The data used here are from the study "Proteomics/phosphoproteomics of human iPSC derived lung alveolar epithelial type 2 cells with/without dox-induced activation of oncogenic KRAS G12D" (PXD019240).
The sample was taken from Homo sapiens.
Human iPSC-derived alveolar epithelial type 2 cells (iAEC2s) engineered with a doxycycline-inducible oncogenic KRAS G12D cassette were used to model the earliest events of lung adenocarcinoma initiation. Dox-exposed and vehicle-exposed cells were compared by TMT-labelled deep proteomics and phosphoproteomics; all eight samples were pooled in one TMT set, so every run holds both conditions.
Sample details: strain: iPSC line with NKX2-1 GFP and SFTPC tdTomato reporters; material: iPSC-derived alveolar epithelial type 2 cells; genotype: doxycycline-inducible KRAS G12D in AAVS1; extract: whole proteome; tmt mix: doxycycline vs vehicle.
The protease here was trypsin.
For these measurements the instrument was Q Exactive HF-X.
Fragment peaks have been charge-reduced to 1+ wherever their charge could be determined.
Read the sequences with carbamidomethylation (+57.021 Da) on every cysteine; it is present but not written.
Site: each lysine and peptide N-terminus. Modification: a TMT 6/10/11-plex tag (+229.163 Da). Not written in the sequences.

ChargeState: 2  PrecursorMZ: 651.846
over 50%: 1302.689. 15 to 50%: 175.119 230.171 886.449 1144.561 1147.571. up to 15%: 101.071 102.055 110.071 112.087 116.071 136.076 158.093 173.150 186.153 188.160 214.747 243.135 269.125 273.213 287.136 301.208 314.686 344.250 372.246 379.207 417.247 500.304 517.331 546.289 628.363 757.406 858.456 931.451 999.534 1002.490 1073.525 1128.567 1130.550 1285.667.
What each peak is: precursor = 1302.69 | y1 = 175.12 | intact tag = 230.17 | b6 = 886.45 | b3 = 500.30 | b5 = 757.41 | b1 = 301.21 | b2 = 372.25 | b4 = 628.36 | y8 = 1002.49 | y3 = 417.25 | a1 = 273.21 | y4 = 546.29 | Imm-E = 102.06 | Imm-R-NH3 = 112.09 | y1-NH3 = 158.09 | b7 = 999.53 | b8 = 1128.57 | y2-NH3 = 287.14 | a6 = 858.46 | y7 = 931.45 | Imm-Q = 101.07 | a2 = 344.25
Top hit: AAQQEELER (confident)
Modifications: only the fixed ones; Chemical formula: C51[13C]4H92N15[15N]O20; Theoretical neutral mass: 1301.6778 Da; Matched intensity: 73%; Protein match: Helicase ARIP4 (RAD54L2, Q9Y4B4); Species: Homo sapiens; Precursor neutral mass: 1301.677 Da; Order taken from the database: none